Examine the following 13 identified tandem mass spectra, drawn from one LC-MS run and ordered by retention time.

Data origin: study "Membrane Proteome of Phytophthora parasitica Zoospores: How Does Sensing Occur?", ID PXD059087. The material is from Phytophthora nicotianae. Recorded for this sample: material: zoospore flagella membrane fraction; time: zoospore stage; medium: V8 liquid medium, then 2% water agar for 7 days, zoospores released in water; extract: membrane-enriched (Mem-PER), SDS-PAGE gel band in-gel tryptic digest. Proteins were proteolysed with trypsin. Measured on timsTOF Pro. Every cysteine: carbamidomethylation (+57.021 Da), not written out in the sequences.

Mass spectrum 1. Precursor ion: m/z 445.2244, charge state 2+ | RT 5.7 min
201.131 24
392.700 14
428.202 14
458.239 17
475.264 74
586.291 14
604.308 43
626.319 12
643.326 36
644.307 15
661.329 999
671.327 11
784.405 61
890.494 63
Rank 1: DLGENVSR (90%)
Calculated monoisotopic mass: 888.4301 Da
Neutral mass: 888.434 Da
Assigned peaks:
458.24 → y4-NH3
475.26 → y4
586.29 → y5-H2O
604.31 → y5
643.33 → y6-H2O
644.31 → y6-NH3
661.33 → y6

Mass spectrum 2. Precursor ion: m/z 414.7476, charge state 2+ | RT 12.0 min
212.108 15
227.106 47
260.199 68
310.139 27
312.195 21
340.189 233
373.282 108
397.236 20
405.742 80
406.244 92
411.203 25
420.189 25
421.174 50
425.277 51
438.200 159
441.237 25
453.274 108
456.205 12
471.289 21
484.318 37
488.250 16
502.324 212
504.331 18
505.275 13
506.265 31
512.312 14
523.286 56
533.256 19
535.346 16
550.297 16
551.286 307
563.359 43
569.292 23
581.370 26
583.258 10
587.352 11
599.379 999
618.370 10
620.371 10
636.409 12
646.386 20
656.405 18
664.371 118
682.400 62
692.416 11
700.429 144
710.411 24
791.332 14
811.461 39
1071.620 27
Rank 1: QTPEIIK (98%)
Calculated monoisotopic mass: 827.4753 Da
Neutral mass: 827.481 Da
Assigned peaks:
260.20 → y2
310.14 → b3-NH3
340.19 → internal PEI
373.28 → y3
405.74 → prec-H2O^2+
438.20 → b4-H2O
441.24 → internal TPEI
453.27 → internal PEII
456.21 → b4
484.32 → y4-H2O
502.32 → y4
551.29 → b5-H2O
569.29 → b5
581.37 → y5-H2O
599.38 → y5
664.37 → b6-H2O
682.40 → y6-H2O
700.43 → y6

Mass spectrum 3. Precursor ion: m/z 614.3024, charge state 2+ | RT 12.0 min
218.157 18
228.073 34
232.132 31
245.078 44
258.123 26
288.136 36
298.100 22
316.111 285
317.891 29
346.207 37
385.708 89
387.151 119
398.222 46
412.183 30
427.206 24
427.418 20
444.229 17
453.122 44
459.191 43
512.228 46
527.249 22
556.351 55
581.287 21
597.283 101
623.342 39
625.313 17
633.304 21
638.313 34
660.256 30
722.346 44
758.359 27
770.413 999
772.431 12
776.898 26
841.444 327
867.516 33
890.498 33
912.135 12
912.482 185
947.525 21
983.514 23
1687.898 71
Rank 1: (+42.01)-SDAAAPAQETPK (90%)
Calculated monoisotopic mass: 1226.5779 Da
Neutral mass: 1226.590 Da
Assigned peaks:
245.08 → b2
298.10 → b3-H2O
316.11 → b3
385.71 → y7^2+
387.15 → b4
527.25 → internal PAQET
770.41 → y7
841.44 → y8
912.48 → y9
983.51 → y10

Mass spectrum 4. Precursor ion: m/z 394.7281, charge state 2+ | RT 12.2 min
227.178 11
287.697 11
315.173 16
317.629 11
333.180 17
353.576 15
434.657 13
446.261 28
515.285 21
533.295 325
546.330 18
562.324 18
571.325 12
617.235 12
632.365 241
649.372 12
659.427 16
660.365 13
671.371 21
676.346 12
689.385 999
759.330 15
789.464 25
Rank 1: VGVSLEGK (99%)
Calculated monoisotopic mass: 787.4440 Da
Neutral mass: 787.442 Da
Assigned peaks:
333.18 → y3
446.26 → y4
515.29 → y5-H2O
533.30 → y5
632.37 → y6
671.37 → y7-H2O
689.39 → y7

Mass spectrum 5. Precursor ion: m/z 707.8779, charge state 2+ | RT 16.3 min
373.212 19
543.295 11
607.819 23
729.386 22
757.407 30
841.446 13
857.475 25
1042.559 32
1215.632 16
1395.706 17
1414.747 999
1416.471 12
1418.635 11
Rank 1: SIEDLKAEGVPEK (90%)
Calculated monoisotopic mass: 1413.7351 Da
Neutral mass: 1413.741 Da
Assigned peaks:
373.21 → y3
543.30 → y10^2+
607.82 → y11^2+
729.39 → y7
757.41 → b7
857.48 → y8
1042.56 → b10
1414.75 → prec

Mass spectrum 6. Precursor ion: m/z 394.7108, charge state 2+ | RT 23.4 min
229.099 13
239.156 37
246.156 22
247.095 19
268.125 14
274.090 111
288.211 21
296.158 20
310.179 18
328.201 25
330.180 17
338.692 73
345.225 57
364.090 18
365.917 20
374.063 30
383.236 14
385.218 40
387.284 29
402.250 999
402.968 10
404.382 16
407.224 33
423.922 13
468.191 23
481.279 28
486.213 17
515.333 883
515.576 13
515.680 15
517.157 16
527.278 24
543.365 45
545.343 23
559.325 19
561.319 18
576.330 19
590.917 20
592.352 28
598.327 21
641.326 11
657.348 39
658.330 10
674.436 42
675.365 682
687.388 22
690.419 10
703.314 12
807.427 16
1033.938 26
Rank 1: (+42.01)-ACLGGIR (99%)
Calculated monoisotopic mass: 787.4011 Da
Neutral mass: 787.407 Da
Assigned peaks:
274.09 → b2
328.20 → y3-NH3
345.23 → y3
385.22 → y4-NH3
402.25 → y4
515.33 → y5
658.33 → y6-NH3
675.37 → y6

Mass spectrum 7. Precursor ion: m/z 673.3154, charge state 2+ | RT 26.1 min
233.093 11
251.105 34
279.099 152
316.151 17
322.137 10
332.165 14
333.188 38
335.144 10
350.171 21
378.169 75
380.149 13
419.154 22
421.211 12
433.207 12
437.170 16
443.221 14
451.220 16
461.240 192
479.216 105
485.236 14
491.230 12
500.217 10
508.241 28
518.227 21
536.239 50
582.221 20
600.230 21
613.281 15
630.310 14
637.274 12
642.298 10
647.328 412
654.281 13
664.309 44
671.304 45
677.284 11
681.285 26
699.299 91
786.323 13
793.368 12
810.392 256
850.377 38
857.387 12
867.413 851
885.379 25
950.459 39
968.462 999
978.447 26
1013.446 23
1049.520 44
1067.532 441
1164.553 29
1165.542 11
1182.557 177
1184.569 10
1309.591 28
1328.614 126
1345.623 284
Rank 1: YDVTGYWQSAR (99%)
Calculated monoisotopic mass: 1344.6099 Da
Neutral mass: 1344.616 Da
Assigned peaks:
251.11 → a2
279.10 → b2
316.15 → internal DVT
333.19 → y3
350.17 → a3
378.17 → b3
421.21 → internal VTGY
451.22 → a4
479.22 → b4
508.24 → a5
518.23 → b5-H2O
536.24 → b5
630.31 → y5-NH3
647.33 → y5
664.31 → prec-H2O^2+
671.30 → a6
681.29 → b6-H2O
699.30 → b6
793.37 → y6-NH3
810.39 → y6
850.38 → y7-NH3
857.39 → a7
867.41 → y7
885.38 → b7
950.46 → y8-H2O
968.46 → y8
1013.45 → b8
1049.52 → y9-H2O
1067.53 → y9
1164.55 → y10-H2O
1165.54 → y10-NH3
1182.56 → y10
1345.62 → prec

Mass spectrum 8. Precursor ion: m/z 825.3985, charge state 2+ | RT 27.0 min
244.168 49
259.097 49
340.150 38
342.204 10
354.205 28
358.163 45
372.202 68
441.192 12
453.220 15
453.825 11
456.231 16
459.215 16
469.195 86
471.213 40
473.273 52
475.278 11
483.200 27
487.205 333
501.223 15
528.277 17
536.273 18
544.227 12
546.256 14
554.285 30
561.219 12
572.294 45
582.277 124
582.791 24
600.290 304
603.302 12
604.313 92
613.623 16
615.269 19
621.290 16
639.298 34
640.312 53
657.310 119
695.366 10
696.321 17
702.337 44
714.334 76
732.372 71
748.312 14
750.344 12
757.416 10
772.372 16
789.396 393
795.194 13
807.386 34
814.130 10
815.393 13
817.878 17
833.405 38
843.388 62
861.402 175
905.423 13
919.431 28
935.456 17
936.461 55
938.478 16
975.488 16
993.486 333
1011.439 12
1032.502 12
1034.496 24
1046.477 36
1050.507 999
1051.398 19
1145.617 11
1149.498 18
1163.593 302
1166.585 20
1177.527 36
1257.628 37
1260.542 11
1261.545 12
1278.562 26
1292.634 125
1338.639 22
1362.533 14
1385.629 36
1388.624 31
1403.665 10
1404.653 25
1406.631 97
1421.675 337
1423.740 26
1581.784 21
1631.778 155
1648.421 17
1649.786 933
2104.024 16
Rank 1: EVEEIGGFGQMTQPK (99%)
Calculated monoisotopic mass: 1648.7767 Da
Neutral mass: 1648.782 Da
Assigned peaks:
244.17 → y2
340.15 → b3-H2O
358.16 → b3
469.20 → b4-H2O
473.27 → y4
487.21 → b4
572.29 → a5
582.28 → b5-H2O
600.29 → b5
604.31 → y5
639.30 → b6-H2O
657.31 → b6
696.32 → b7-H2O
702.34 → y13-H2O^2+
714.33 → b7
732.37 → y6
772.37 → y7-NH3
789.40 → y7
833.41 → a8
843.39 → b8-H2O
861.40 → b8
919.43 → y8-NH3
936.46 → y8
993.49 → y9
1032.50 → y10-H2O
1046.48 → b10
1050.51 → y10
1163.59 → y11
1177.53 → b11
1261.55 → b12-NH3
1278.56 → b12
1292.63 → y12
1388.62 → b13-H2O
1403.67 → y13-H2O
1404.65 → y13-NH3
1406.63 → b13
1421.68 → y13
1649.79 → prec

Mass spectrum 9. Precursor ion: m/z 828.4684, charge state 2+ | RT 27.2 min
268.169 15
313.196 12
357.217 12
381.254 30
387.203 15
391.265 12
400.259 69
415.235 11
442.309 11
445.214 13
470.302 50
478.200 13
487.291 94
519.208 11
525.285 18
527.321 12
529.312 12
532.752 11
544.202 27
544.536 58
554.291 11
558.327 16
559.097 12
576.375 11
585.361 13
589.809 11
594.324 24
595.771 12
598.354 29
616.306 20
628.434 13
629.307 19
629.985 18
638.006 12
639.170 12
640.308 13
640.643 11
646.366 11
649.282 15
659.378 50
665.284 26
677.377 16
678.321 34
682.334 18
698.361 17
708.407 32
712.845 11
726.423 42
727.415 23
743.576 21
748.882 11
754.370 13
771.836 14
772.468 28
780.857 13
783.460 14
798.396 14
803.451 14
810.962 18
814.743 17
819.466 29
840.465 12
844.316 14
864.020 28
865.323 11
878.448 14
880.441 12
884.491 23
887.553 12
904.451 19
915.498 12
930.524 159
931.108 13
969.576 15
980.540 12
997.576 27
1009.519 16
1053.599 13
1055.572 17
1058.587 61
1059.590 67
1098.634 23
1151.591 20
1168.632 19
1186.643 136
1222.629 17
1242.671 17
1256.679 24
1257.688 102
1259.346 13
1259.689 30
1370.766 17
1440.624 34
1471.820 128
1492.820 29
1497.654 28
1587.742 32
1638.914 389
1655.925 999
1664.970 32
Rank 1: ALTIAQQTGLTASPVGK (99%)
Calculated monoisotopic mass: 1654.9254 Da
Neutral mass: 1654.922 Da
Assigned peaks:
268.17 → b3-H2O
381.25 → b4-H2O
400.26 → y4
415.24 → y9^2+
470.30 → b5
487.29 → y5
558.33 → y6
598.35 → b6
659.38 → y7
677.38 → y14-NH3^2+
708.41 → b7-H2O
726.42 → b7
727.42 → y15-H2O^2+
772.47 → y8
819.47 → prec-H2O^2+
884.49 → b9
930.52 → y10
969.58 → a10
980.54 → b10-NH3
997.58 → b10
1058.59 → y11
1059.59 → y11 isotope
1098.63 → b11
1168.63 → y12-H2O
1186.64 → y12
1256.68 → b13
1257.69 → y13
1370.77 → y14
1471.82 → y15
1492.82 → b16-NH3

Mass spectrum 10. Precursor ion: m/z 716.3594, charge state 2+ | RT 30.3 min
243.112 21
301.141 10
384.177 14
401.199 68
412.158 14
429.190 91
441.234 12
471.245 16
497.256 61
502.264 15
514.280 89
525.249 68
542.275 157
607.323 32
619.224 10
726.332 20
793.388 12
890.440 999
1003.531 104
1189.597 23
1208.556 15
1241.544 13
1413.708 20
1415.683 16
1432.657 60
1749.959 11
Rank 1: GANWIPADSFPTR (90%)
Calculated monoisotopic mass: 1430.6943 Da
Neutral mass: 1430.704 Da
Assigned peaks:
243.11 → b3
429.19 → b4
502.26 → y9^2+
514.28 → a5
525.25 → b5-NH3
542.28 → b5
607.32 → y5
793.39 → y7
890.44 → y8
1003.53 → y9
1189.60 → y10

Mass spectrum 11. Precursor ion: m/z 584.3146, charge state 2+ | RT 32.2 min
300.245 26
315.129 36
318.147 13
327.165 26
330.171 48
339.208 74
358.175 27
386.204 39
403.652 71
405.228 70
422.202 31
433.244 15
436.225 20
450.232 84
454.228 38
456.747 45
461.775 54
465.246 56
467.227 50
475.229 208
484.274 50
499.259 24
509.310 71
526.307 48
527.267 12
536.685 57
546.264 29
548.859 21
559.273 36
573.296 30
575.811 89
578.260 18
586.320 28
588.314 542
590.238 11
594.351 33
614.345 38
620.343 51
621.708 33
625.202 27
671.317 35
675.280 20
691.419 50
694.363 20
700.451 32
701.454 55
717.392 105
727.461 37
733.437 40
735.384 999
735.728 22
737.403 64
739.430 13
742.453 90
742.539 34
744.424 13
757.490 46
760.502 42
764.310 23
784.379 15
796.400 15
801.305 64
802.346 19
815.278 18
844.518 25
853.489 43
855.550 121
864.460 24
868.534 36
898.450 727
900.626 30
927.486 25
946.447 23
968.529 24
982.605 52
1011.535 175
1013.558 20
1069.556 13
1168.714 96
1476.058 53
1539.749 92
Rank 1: GVLYFLGDQR (99%)
Calculated monoisotopic mass: 1166.6084 Da
Neutral mass: 1166.615 Da
Assigned peaks:
433.24 → b4
475.23 → y4
588.31 → y5
735.38 → y6
898.45 → y7
1011.54 → y8

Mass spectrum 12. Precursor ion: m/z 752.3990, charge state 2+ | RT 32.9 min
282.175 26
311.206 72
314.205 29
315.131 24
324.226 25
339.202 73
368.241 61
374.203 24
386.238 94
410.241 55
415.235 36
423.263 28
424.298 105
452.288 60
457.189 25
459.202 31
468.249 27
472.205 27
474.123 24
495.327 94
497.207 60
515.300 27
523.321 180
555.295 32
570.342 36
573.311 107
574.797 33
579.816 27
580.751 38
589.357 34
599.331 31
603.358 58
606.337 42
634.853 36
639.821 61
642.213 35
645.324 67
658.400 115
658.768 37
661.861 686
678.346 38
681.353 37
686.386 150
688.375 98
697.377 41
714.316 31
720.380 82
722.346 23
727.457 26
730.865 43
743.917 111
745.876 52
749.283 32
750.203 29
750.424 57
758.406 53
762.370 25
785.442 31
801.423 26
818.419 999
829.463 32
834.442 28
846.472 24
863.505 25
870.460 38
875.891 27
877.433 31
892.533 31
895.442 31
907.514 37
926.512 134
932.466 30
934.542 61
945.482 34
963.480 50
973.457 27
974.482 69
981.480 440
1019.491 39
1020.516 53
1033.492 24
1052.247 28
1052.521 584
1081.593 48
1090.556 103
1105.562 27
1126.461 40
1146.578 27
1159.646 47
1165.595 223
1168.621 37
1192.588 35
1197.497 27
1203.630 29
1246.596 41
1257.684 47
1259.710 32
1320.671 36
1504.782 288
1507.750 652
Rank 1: AGPILAYPDNVFAR (90%)
Calculated monoisotopic mass: 1502.7882 Da
Neutral mass: 1502.783 Da
Assigned peaks:
311.21 → a4
324.23 → internal PIL
339.20 → b4
452.29 → b5
495.33 → a6
523.32 → b6
574.80 → y10-NH3^2+
606.34 → y5
686.39 → b7
688.38 → y12^2+
818.42 → y7
963.48 → y8-H2O
981.48 → y8
1052.52 → y9
1165.60 → y10

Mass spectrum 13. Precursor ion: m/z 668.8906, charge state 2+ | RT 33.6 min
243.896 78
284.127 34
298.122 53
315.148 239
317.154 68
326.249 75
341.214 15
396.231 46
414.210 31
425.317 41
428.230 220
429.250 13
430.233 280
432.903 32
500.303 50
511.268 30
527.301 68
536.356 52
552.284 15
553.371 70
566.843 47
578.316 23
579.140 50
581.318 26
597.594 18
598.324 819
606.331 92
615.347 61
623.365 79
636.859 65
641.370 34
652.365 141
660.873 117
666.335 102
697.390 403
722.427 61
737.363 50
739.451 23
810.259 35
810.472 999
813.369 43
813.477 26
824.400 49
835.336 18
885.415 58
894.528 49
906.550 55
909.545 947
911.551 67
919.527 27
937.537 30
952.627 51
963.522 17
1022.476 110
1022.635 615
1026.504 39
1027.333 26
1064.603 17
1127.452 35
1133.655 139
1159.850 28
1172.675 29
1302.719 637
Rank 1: WQLVIVPAPGEK (99%)
Calculated monoisotopic mass: 1335.7551 Da
Neutral mass: 1335.767 Da
Assigned peaks:
284.13 → internal PGE
298.12 → b2-NH3
315.15 → b2
425.32 → internal LVIV
428.23 → b3
430.23 → y4
527.30 → b4
566.84 → y11-H2O^2+
598.32 → y6
623.37 → b5-NH3
697.39 → y7
722.43 → b6-NH3
739.45 → b6
810.47 → y8
909.55 → y9
1022.64 → y10
1133.66 → y11-NH3
1172.68 → b11-H2O